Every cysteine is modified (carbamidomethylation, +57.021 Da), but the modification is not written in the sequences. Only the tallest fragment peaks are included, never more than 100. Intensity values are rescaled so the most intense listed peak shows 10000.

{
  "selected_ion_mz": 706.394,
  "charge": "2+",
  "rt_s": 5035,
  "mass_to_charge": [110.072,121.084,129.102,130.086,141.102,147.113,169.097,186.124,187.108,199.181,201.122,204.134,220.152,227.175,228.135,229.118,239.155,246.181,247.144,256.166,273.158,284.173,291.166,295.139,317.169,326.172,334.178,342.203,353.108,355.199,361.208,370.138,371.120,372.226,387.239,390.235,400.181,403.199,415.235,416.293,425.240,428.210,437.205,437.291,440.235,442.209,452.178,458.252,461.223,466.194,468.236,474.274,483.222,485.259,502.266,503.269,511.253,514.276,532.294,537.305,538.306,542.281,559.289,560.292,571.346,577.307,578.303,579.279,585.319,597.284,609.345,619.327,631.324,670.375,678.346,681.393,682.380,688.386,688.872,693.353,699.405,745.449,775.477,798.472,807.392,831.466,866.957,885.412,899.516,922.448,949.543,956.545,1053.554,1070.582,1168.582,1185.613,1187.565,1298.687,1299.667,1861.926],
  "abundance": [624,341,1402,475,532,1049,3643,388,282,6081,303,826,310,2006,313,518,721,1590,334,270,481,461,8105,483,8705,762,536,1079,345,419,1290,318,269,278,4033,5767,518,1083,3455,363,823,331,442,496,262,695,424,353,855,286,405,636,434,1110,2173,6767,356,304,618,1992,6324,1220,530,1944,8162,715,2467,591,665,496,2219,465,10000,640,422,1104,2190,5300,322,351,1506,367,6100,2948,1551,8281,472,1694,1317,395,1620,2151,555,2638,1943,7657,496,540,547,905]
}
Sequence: ILDNGTVQPLDVK, probability 0.99
Monoisotopic mass: 1410.7718 Da
Backbone bonds with an ion: 11 of 12
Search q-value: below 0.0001
Protein match: Co-chaperonin GroES (groES, P0A1D5)
Species: Salmonella typhimurium
Precursor neutral mass: 1410.773 Da
Order not fixed by the main ion series: P9-L10
Ions assigned: 129.102: y1-H2O+ | 130.086: y1-NH3+ | 147.113: y1+ | 199.181: a2+ | 227.175: b2+ | 246.181: y2+ | 326.172: internal PLD | 342.203: b3+ | 361.208: y3+ | 400.181: internal LDNG | 425.240: internal PLDV | 571.346: y5+ | 597.284: b6-NH3+ | 681.393: y6-H2O+ | 682.380: y6-NH3+ | 699.405: y6+ | 798.472: y7+ | 899.516: y8+ | 956.545: y9+ | 1053.554: y10-NH3+ | 1070.582: y10+ | 1168.582: y11-NH3+ | 1185.613: y11+ | 1298.687: y12+

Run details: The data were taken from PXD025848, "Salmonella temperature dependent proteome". The sample originates from Salmonella enterica subsp. enterica serovar Typhimurium str. 14028S. Conditions of this sample: strain: 14028s (NCTC 12023); genotype: wild type; material: whole cell lysate; treatment: growth temperature 20 °C; medium: LB medium. The proteins were cleaved with trypsin. Data acquired on Q Exactive.